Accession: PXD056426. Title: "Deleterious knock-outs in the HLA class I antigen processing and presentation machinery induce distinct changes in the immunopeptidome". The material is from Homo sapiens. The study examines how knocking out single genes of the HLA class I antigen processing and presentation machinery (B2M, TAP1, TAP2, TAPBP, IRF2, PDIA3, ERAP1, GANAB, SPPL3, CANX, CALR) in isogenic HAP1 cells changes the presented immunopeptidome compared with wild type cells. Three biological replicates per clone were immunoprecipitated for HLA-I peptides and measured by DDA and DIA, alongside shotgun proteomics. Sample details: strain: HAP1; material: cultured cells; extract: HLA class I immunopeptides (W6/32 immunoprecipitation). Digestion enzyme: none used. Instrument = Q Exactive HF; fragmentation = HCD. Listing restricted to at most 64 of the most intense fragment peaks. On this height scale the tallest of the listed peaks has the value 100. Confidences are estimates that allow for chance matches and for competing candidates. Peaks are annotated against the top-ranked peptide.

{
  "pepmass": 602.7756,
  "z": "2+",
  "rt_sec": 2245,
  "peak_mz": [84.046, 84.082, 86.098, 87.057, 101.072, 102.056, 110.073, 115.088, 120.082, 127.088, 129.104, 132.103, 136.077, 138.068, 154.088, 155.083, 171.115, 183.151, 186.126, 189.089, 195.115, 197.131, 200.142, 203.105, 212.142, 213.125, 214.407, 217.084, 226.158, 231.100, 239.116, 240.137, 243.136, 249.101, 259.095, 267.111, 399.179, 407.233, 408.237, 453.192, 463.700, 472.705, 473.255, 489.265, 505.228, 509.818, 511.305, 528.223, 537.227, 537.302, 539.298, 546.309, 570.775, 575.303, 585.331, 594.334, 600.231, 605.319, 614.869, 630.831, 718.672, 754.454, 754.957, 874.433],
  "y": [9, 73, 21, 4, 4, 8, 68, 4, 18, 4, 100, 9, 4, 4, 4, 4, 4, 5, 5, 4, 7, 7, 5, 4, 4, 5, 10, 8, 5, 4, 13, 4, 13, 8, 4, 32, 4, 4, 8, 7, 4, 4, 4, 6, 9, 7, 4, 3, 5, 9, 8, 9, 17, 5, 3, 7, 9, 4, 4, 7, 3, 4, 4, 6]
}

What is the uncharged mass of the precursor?
1203.537 Da; that is (m/z − 1.00728) times 2.

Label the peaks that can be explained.
132.103 y1, 605.319 y5, 267.111 b2, 453.192 b3, 600.231 b4, 472.705 b7 2+, 537.227 b8 2+, 243.136 y2-H2O, 874.433 y7-CH4SO, 249.101 b2-H2O, 399.179 b6-H2O 2+, 463.700 b7-H2O 2+, 528.223 b8-H2O 2+, 239.116 a2, 570.775 parent-CH4SO 2+, 84.046 Imm-E-H2O, 84.082 Imm-K-NH3, 86.098 Imm-L/I, 102.056 Imm-E, 110.073 Imm-H

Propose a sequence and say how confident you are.
HEWM[Oxidation]KSEEL
How sure: firm